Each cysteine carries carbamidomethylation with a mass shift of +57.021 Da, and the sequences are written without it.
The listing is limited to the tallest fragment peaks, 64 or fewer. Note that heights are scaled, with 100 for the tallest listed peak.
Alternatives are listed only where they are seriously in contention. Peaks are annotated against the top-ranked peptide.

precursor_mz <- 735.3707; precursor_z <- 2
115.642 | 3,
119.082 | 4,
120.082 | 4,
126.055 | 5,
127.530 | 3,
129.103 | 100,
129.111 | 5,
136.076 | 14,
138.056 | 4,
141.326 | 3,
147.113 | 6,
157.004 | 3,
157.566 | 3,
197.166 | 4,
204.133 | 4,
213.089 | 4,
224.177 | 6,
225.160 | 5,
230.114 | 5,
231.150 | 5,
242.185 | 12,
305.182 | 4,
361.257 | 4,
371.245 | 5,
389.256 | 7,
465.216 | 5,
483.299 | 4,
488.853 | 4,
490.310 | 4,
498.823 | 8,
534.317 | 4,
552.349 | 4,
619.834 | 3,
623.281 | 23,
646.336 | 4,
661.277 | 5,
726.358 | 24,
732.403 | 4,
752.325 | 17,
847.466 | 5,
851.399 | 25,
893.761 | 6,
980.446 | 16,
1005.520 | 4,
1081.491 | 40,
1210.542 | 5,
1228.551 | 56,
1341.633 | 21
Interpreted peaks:
mz,ion
147.11,y1
204.13,y2
305.18,y3
465.22,y4
623.28,y6
752.33,y7
851.40,y8
980.45,y9
1081.49,y10
1228.55,y11
1341.63,y12
242.19,b2
389.26,b3
490.31,b4
847.47,b7
1005.52,b9
129.10,y1-18
1210.54,y11-18
224.18,b2-18
225.16,b2-17
371.25,b3-18
361.26,a3
726.36,precursor-18^2
120.08,Imm-F
Assignment: KLFTEVEGTCTGK (0.99)
Mods: only the fixed ones
Chemical formula: C63H104N16O22S
Monoisotopic mass: 1468.7232 Da
Backbone bonds with an ion: 11 of 12
Precursor neutral mass: 1468.727 Da
Stretches of unproven order: G8-T9

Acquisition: The material is from Homo sapiens. Recorded for this sample: material: glioblastoma cell line cells. The peptide ions were fragmented by HCD.